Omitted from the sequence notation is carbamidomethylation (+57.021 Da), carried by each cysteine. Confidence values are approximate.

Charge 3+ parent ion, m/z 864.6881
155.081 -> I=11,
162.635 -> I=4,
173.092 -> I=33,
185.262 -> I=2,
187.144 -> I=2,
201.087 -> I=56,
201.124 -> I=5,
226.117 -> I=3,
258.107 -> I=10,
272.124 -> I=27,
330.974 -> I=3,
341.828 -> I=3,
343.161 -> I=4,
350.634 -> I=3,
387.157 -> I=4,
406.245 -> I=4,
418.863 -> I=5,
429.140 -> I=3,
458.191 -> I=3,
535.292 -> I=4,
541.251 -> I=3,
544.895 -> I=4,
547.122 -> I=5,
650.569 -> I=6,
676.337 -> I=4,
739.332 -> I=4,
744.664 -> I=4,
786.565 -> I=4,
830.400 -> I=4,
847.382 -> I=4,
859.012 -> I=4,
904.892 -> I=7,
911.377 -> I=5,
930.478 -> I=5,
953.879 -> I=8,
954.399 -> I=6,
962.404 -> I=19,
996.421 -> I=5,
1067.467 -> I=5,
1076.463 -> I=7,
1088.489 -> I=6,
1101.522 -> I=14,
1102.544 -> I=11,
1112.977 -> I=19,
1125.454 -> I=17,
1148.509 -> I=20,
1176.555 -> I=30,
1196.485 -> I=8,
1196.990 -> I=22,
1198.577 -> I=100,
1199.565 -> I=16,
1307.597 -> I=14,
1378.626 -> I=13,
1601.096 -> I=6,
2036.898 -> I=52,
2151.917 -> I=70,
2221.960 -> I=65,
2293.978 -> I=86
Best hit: AEAADLDDWEAMAS[Phospho]DEEKEMKK (secure)
Precursor error: -0.8 ppm | Explained intensity: 58% | Order taken from the database: A1-E2, L6-D7, D8-K18, M20-K22
Ion assignments:
155.081 -> I=11 <unassigned>,
162.635 -> I=4 <unassigned>,
173.092 -> I=33 <a2>,
185.262 -> I=2 <unassigned>,
187.144 -> I=2 <unassigned>,
201.087 -> I=56 <b2>,
201.124 -> I=5 <unassigned>,
226.117 -> I=3 <unassigned>,
258.107 -> I=10 <int AAD>,
272.124 -> I=27 <b3>,
330.974 -> I=3 <unassigned>,
341.828 -> I=3 <unassigned>,
343.161 -> I=4 <b4>,
350.634 -> I=3 <unassigned>,
387.157 -> I=4 <unassigned>,
406.245 -> I=4 <y3>,
418.863 -> I=5 <unassigned>,
429.140 -> I=3 <unassigned>,
458.191 -> I=3 <b5>,
535.292 -> I=4 <y4>,
541.251 -> I=3 <unassigned>,
544.895 -> I=4 <unassigned>,
547.122 -> I=5 <unassigned>,
650.569 -> I=6 <unassigned>,
676.337 -> I=4 <unassigned>,
739.332 -> I=4 <unassigned>,
744.664 -> I=4 <unassigned>,
786.565 -> I=4 <unassigned>,
830.400 -> I=4 <unassigned>,
847.382 -> I=4 <y14-98^2>,
859.012 -> I=4 <prec-17^3>,
904.892 -> I=7 <y15-98^2>,
911.377 -> I=5 <unassigned>,
930.478 -> I=5 <unassigned>,
953.879 -> I=8 <y15^2>,
954.399 -> I=6 <unassigned>,
962.404 -> I=19 <y16-98^2>,
996.421 -> I=5 <unassigned>,
1067.467 -> I=5 <unassigned>,
1076.463 -> I=7 <y18-98^2>,
1088.489 -> I=6 <unassigned>,
1101.522 -> I=14 <unassigned>,
1102.544 -> I=11 <unassigned>,
1112.977 -> I=19 <unassigned>,
1125.454 -> I=17 <y18^2>,
1148.509 -> I=20 <unassigned>,
1176.555 -> I=30 <y10-98>,
1196.485 -> I=8 <y20^2>,
1196.990 -> I=22 <y20^2 isotope>,
1198.577 -> I=100 <unassigned>,
1199.565 -> I=16 <unassigned>,
1307.597 -> I=14 <y11-98>,
1378.626 -> I=13 <y12-98>,
1601.096 -> I=6 <unassigned>,
2036.898 -> I=52 <y17-98>,
2151.917 -> I=70 <y18-98>,
2221.960 -> I=65 <unassigned>,
2293.978 -> I=86 <y20-98>

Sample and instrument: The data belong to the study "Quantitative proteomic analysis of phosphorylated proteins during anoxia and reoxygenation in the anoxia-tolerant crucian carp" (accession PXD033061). Sample from Carassius carassius. Recorded for this sample: material: brain; extract: phosphopeptides (TiO2 enrichment). Proteins were cut into peptides with trypsin. Spectra from Q Exactive.